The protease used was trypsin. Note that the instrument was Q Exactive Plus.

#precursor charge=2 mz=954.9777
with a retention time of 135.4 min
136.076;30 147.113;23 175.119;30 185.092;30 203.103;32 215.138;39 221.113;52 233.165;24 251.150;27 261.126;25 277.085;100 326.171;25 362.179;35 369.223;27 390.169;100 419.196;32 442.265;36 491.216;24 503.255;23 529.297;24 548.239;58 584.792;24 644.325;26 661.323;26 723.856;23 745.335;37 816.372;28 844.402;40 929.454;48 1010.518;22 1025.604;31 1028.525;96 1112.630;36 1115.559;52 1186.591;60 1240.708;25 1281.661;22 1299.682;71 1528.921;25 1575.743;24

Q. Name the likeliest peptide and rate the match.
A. ALKESN[+0.9840]GDIVSAIM[+15.9949]ELTT, secure, 98%

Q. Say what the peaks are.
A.
- 221.113: y2
- 442.265: b4
- 529.297: b5
- 644.325: b6
- 816.372: b8
- 929.454: b9
- 1028.525: b10
- 1115.559: b11
- 1186.591: b12
- 1299.682: b13
- 723.856: b14++
- 1575.743: b15
- 203.103: y2-H2O
- 1010.518: b10-H2O
- 584.792: b12-H2O++
- 1281.661: b13-H2O
- 215.138: internal-LT
- 261.126: internal-IM[+15.9949]
- 277.085: internal-M[+15.9949]E
- 390.169: internal-IM[+15.9949]E
- 419.196: internal-SAIM[+15.9949]
- 491.216: internal-M[+15.9949]ELT
- 503.255: internal-IM[+15.9949]EL

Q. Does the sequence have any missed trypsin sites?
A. Cleavage did not occur after K3; the total is 1.